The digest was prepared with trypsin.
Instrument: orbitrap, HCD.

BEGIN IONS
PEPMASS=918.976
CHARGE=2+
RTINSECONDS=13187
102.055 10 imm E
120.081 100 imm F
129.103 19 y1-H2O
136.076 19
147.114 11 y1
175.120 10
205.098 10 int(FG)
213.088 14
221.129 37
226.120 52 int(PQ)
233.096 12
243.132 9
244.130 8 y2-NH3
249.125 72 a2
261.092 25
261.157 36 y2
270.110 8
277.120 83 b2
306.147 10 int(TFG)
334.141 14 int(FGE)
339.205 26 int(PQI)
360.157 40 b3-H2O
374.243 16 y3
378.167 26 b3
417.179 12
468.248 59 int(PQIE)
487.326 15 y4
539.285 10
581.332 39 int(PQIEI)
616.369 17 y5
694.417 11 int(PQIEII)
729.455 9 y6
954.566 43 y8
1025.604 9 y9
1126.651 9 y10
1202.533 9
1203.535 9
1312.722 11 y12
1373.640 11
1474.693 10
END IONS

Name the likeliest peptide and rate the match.
- FETFGETAPQIEIINK (near certain, 99%)

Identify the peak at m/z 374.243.
What appears at m/z 374.243 is y3, namely the last 3 residues (INK), charge 1+.

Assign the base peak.
The peak at m/z 120.081 belongs to imm F, i.e. the immonium ion of phenylalanine.